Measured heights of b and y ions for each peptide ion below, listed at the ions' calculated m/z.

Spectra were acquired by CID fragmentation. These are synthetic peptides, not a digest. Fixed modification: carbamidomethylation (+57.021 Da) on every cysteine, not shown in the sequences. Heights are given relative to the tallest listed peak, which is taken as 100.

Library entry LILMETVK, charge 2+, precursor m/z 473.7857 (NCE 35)
833.480/2(y7) 800.459/1(b7) 720.396/100(y6) 701.390/1(b6) 607.312/13(y5) 600.343/1(b5) 417.244/1(y7^2+) 360.702/3(y6^2+) 347.229/1(y3) 340.259/5(b3)
304.160/1(y5^2+) 246.181/1(y2) 227.175/26(b2) 147.113/1(y1)

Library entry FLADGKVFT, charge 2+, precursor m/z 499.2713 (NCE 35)
878.477/11(b8) 850.467/2(y8) 737.383/100(y7) 731.409/9(b7) 666.346/14(y6) 632.340/2(b6) 551.319/7(y5) 504.245/1(b5) 494.297/1(y4) 447.224/5(b4)
439.742/12(b8^2+) 425.737/9(y8^2+) 369.195/1(y7^2+) 366.208/1(b7^2+) 366.202/1(y3) 332.197/7(b3) 316.674/1(b6^2+) 276.163/1(y5^2+) 267.134/5(y2) 261.160/39(b2)

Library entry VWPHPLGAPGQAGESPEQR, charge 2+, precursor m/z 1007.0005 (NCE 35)
1838.882/1(b18) 1727.846/2(y17) 1710.823/2(b17) 1630.793/2(y16) 1581.781/1(b16) 1493.734/43(y15) 1484.728/1(b15) 1397.696/5(b14) 1396.682/2(y14) 1283.597/11(y13)
1268.653/1(b13) 1226.576/4(y12) 1211.632/2(b12) 1155.539/31(y11) 1140.595/2(b11) 1058.486/1(y10) 1012.536/1(b10) 957.466/5(y18^2+) 955.515/1(b9) 919.945/1(b18^2+)
873.406/3(y8) 864.427/100(y17^2+) 858.462/12(b8) 855.915/3(b17^2+) 815.900/4(y16^2+) 802.369/3(y7) 791.394/1(b16^2+) 787.425/3(b7) 747.371/24(y15^2+) 745.348/1(y6)
742.868/1(b15^2+) 730.404/3(b6) 699.352/1(b14^2+) 698.844/1(y14^2+) 642.302/1(y13^2+) 617.319/2(b5) 616.305/7(y5) 606.320/1(b12^2+) 578.273/1(y11^2+) 529.273/3(y4)
520.267/5(b4) 501.236/1(y9^2+) 478.261/1(b9^2+) 432.220/1(y3) 383.208/1(b3) 303.178/1(y2) 286.155/1(b2)

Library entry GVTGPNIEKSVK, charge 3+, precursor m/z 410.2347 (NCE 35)
817.478/1(y7) 768.389/1(b8) 703.435/1(y6) 639.346/1(b7) 590.351/1(y5) 586.338/1(y11^2+) 541.796/1(b11^2+) 536.803/100(y10^2+) 526.262/1(b6) 492.261/1(b10^2+)
486.280/10(y9^2+) 461.308/1(y4) 457.769/7(y8^2+) 448.745/1(b9^2+) 352.221/7(y6^2+) 333.213/1(y3) 315.166/1(b4) 295.679/1(y5^2+) 258.145/3(b3) 246.181/1(y2)
231.158/1(y4^2+) 167.110/1(y3^2+) 157.097/10(b2) 147.113/1(y1)

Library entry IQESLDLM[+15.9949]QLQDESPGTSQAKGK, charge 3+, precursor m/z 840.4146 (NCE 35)
1988.912/1(b18) 1833.901/1(y17) 1646.758/1(b14) 1573.782/1(y15) 1559.726/1(b13) 1430.683/1(b12) 1332.639/1(y13) 1315.656/1(b11) 1204.580/1(y12) 1203.576/3(y22^2+)
1187.598/1(b10) 1187.066/1(b22^2+) 1158.555/1(b21^2+) 1139.547/100(y21^2+) 1089.553/2(y11) 1075.026/31(y20^2+) 1031.510/10(y19^2+) 974.968/24(y18^2+) 960.511/1(y10) 946.455/1(b8)
917.454/6(y17^2+) 873.479/2(y9) 860.912/6(y16^2+) 799.420/2(b7) 787.394/4(y15^2+) 776.426/5(y8) 723.365/3(y14^2+) 719.405/1(y7) 686.336/1(b6) 666.823/2(y13^2+)
618.357/2(y6) 602.794/3(y12^2+) 571.309/2(b5) 545.280/2(y11^2+) 531.325/1(y5) 480.759/2(y10^2+) 458.225/1(b4) 437.243/3(y9^2+) 403.266/1(y4) 388.717/1(y8^2+)
371.193/2(b3) 360.206/1(y7^2+) 332.229/1(y3) 309.682/1(y6^2+) 266.166/1(y5^2+) 242.150/2(b2)

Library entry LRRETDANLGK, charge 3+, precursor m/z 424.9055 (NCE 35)
1003.517/1(y9) 956.491/1(b8) 847.416/1(y8) 842.448/1(b7) 771.411/1(b6) 718.373/3(y7) 656.384/1(b5) 617.325/3(y6) 580.313/24(y10^2+) 563.802/100(b10^2+)
555.336/11(b4) 535.291/32(b9^2+) 502.298/20(y5) 502.262/20(y9^2+) 478.749/45(b8^2+) 431.261/2(y4) 426.294/1(b3) 386.209/43(b6^2+) 359.690/1(y7^2+) 328.696/2(b5^2+)
317.218/4(y3) 309.166/1(y6^2+) 278.172/7(b4^2+) 270.192/1(b2) 216.134/1(y4^2+) 213.650/3(b3^2+) 204.134/8(y2) 159.113/1(y3^2+) 147.113/8(y1)

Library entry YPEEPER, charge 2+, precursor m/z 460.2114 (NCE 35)
756.352/12(y6) 745.304/4(b6) 659.299/31(y5) 616.261/1(b5) 530.257/11(y4) 519.209/7(b4) 401.214/18(y3) 390.166/4(b3) 378.680/100(y6^2+) 330.153/1(y5^2+)
304.162/1(y2) 265.632/1(y4^2+) 261.123/9(b2) 175.119/3(y1)

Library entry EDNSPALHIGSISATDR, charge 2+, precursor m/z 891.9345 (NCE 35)
1653.819/1(y16) 1608.750/12(b16) 1538.792/1(y15) 1493.723/2(b15) 1424.749/2(y14) 1392.675/2(b14) 1337.717/26(y13) 1321.638/3(b13) 1240.664/6(y12) 1234.606/8(b12)
1169.627/20(y11) 1121.522/4(b11) 1056.543/100(y10) 1034.490/7(b10) 977.469/33(b9) 919.484/57(y9) 864.385/45(b8) 827.413/14(y16^2+) 806.400/95(y8) 769.900/50(y15^2+)
749.379/13(y7) 747.365/2(b15^2+) 727.326/6(b7) 712.878/20(y14^2+) 696.841/1(b14^2+) 669.362/44(y13^2+) 662.347/9(y6) 661.323/2(b13^2+) 614.242/6(b6) 585.317/4(y11^2+)
561.265/2(b11^2+) 549.263/20(y5) 543.205/1(b5) 528.775/6(y10^2+) 489.238/2(b9^2+) 462.231/5(y4) 460.246/1(y9^2+) 446.152/2(b4) 432.696/1(b8^2+) 391.194/4(y3)
359.120/1(b3) 290.146/1(y2)

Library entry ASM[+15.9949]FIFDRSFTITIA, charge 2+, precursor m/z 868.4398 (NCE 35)
1533.741/6(b13) 1432.693/61(b12) 1430.768/1(y12) 1319.609/12(b11) 1283.699/1(y11) 1218.561/20(b10) 1170.615/4(y10) 1071.493/6(b9) 1023.547/4(y9) 984.461/5(b8)
908.520/4(y8) 828.360/13(b7) 823.916/100(b14^2+) 789.405/16(y13^2+) 767.374/60(b13^2+) 752.419/9(y7) 716.850/23(b12^2+) 713.333/7(b6) 665.387/6(y6) 660.308/6(b11^2+)
642.353/5(y11^2+) 609.784/5(b10^2+) 566.264/4(b5) 536.250/1(b9^2+) 518.318/7(y5) 512.277/1(y9^2+) 453.180/1(b4) 417.271/3(y4) 306.112/1(b3) 304.187/11(y3)

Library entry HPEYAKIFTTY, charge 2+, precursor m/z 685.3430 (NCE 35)
1232.620/13(y10) 1188.605/14(b10) 1135.567/36(y9) 1087.557/4(b9) 1006.524/22(y8) 986.509/9(b8) 843.461/5(y7) 839.441/8(b7) 772.424/4(y6) 726.357/3(b6)
644.329/4(y5) 616.814/100(y10^2+) 598.262/9(b5) 594.806/25(b10^2+) 568.287/22(y9^2+) 544.282/5(b9^2+) 531.245/6(y4) 527.225/4(b4) 503.766/3(y8^2+) 493.758/2(b8^2+)
422.234/1(y7^2+) 420.224/1(b7^2+) 384.177/3(y3) 364.162/1(b3) 283.129/8(y2) 235.119/30(b2)

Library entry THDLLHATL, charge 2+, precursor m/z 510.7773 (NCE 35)
889.453/4(b8) 788.405/18(b7) 782.441/31(y7) 717.368/14(b6) 667.414/5(y6) 580.309/9(b5) 554.330/3(y5) 467.225/8(b4) 460.253/7(y8^2+) 445.230/100(b8^2+)
441.246/7(y4) 394.706/34(b7^2+) 359.188/17(b6^2+) 354.141/6(b3) 334.211/1(y6^2+) 304.187/3(y3) 239.114/21(b2) 234.116/1(b4^2+) 233.150/12(y2) 221.126/2(y4^2+)

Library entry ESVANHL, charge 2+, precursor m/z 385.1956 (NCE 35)
640.341/1(y6) 638.289/1(b6) 553.309/10(y5) 501.230/1(b5) 454.241/100(y4) 383.204/1(y3) 320.674/1(y6^2+) 319.648/1(b6^2+) 316.150/2(b3) 277.158/28(y5^2+)
269.161/23(y2) 227.624/1(y4^2+) 217.082/2(b2) 132.102/3(y1)

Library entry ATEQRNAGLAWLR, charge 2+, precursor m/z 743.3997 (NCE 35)
1313.707/1(y11) 1311.680/13(b12) 1198.596/9(b11) 1184.665/5(y10) 1056.606/1(y9) 1012.517/20(b10) 941.480/8(b9) 900.505/23(y8) 828.396/3(b8) 786.462/12(y7)
771.374/3(b7) 715.425/23(y6) 700.337/5(b6) 658.404/5(y5) 657.357/4(y11^2+) 656.344/2(b12^2+) 599.802/1(b11^2+) 592.836/100(y10^2+) 586.294/6(b5) 545.319/10(y4)
528.807/4(y9^2+) 506.762/1(b10^2+) 474.282/8(y3) 471.244/1(b9^2+) 430.193/1(b4) 414.702/1(b8^2+) 386.191/1(b7^2+) 358.216/1(y6^2+) 302.135/1(b3) 288.203/3(y2)